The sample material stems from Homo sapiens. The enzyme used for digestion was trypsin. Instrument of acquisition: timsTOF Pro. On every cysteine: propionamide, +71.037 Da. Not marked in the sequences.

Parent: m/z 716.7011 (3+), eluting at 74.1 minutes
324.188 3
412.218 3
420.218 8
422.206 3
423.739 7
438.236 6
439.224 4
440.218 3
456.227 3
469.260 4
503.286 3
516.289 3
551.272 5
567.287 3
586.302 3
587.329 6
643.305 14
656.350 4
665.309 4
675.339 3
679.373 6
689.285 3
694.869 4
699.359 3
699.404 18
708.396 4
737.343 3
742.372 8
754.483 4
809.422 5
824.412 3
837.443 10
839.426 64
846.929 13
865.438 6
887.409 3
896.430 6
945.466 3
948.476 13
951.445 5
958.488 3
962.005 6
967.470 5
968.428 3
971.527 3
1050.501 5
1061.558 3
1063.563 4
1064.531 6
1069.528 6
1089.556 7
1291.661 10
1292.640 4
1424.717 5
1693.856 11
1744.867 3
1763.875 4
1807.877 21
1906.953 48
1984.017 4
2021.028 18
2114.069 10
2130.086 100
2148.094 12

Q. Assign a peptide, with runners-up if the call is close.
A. QLVDIREPETQPVCFFR
How sure: almost certain

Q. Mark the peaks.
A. y6 839.43, y15 1906.95, y14 1807.88, y4 643.31, y13(2+) 846.93, precursor 2148.09, b7-17 837.44, b11-18 1291.66, y5 742.37, y6(2+) 420.22, b4-18 438.24, y8-18 1050.50, y7 967.47, b4-17 439.22, b6-17 708.40, b9-17 1063.56, y3 469.26, b11-17 1292.64, int(PVCFF) 665.31, b12-18(2+) 694.87, b3-17 324.19, y15-17(2+) 945.47